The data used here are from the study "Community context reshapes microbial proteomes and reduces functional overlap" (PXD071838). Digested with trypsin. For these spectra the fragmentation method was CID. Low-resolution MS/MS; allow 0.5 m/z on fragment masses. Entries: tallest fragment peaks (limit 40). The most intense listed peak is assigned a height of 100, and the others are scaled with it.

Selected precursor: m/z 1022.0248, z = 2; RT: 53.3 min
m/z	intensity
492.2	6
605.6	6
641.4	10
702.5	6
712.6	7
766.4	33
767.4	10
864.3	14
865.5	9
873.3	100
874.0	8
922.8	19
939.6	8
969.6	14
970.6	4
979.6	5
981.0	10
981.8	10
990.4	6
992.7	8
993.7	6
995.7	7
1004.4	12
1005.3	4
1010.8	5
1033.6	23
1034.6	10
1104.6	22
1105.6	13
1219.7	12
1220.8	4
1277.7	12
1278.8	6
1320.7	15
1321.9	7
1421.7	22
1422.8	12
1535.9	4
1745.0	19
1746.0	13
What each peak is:
| m/z | ion |
|---|---|
| 605.6 | b6-NH3 |
| 702.5 | y14-H2O²⁺ |
| 766.4 | y7 |
| 767.4 | y7 M+1 |
| 864.3 | y17-H2O²⁺ |
| 865.5 | y8 |
| 873.3 | y17²⁺ |
| 922.8 | y18²⁺ |
| 939.6 | b9 |
| 992.7 | b10-H2O |
| 1010.8 | b10 |
| 1033.6 | y10 |
| 1034.6 | y10 M+1 |
| 1104.6 | y11 |
| 1105.6 | y11 M+1 |
| 1219.7 | y12 |
| 1220.8 | y12 M+1 |
| 1277.7 | b13 |
| 1278.8 | b13 M+1 |
| 1320.7 | y13 |
| 1321.9 | y13 M+1 |
| 1421.7 | y14 |
| 1422.8 | y14 M+1 |
| 1745.0 | y17 |
| 1746.0 | y17 M+1 |
What it could be:
1. QAVPLLTTDAPAVGTGM[Oxidation]EQK, 99%
PTMs: oxidation on M17
Chemical formula: C87H147N23O31S
Monoisotopic mass: 2042.0354 Da
Precursor mass error: -0.2 ppm
Intensity explained: 78%
Bond coverage: 9 of 19
Taxon: Butyrivibrio fibrisolvens
Precursor neutral mass: 2042.035 Da